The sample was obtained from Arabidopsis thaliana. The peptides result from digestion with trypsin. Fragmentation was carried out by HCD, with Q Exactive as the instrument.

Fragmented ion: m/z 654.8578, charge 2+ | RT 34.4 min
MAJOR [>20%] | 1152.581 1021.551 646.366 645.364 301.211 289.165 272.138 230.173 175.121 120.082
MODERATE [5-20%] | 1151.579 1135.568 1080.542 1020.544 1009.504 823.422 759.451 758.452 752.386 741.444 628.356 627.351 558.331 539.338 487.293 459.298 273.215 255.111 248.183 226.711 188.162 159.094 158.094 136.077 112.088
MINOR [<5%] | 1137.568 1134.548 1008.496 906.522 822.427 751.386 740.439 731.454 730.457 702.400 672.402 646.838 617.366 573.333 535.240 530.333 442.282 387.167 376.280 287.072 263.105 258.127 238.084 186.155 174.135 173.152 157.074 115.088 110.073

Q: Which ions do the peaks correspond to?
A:
- 112.088: immonium R-17
- 120.082: immonium F
- 158.094: y1-17
- 159.094: immonium W
- 175.121: y1
- 230.173: tag ion
- 258.127: internal-WA
- 263.105: internal-FD
- 272.138: y2-17
- 273.215: a1
- 289.165: y2
- 301.211: b1
- 387.167: y3-17
- 459.298: a2
- 487.293: b2
- 530.333: a3
- 558.331: b3
- 617.366: a4
- 627.351: b4-18
- 645.364: b4
- 730.457: a5
- 740.439: b5-18
- 751.386: y6
- 758.452: b5
- 822.427: y7
- 1008.496: y8
- 1020.544: b7

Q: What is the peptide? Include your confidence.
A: (+229.16)-AWASLFDNR (prob. 99%)